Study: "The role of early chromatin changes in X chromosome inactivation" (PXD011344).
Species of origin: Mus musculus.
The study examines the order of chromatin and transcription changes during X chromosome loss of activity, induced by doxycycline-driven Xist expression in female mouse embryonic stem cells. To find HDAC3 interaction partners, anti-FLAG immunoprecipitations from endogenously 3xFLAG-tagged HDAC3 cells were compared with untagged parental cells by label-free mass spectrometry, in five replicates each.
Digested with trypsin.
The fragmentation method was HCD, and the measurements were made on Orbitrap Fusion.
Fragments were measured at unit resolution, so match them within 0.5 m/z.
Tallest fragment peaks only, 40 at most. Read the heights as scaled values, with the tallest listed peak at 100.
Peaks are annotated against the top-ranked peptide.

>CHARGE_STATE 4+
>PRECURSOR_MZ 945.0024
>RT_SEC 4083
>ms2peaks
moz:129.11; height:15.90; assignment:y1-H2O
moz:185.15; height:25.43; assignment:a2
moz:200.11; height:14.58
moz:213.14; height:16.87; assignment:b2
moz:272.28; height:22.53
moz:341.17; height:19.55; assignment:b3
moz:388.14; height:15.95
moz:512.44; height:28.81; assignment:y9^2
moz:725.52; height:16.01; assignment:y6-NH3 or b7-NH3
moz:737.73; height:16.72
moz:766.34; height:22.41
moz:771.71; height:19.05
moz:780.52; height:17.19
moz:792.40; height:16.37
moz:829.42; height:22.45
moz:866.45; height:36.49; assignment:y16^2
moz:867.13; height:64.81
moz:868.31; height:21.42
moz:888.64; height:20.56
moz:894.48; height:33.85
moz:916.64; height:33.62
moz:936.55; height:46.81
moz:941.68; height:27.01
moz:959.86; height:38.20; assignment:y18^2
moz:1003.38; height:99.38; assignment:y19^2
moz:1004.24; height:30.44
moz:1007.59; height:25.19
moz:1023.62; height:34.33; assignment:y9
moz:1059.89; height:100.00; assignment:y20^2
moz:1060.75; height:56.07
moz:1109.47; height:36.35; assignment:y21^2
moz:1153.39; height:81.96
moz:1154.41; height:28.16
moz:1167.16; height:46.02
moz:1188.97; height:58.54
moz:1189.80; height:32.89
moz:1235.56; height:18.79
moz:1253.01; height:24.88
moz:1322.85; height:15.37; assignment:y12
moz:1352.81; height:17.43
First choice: VIQNSAECTEAQQASVLSSVPALKGEIPSPQLTRPK
Confidence in the match: 90%
Modifications: none | Chemical formula: C162H274N46O55S | Monoisotopic mass: 3775.9778 Da | Explained intensity: 37% | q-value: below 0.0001 | Organism: Mus musculus | Observed mass: 3775.980 Da | Residues the ladder does not order: V1-I2, N4-S15, S19-V20, P21-K24, G25-I27, P28-K36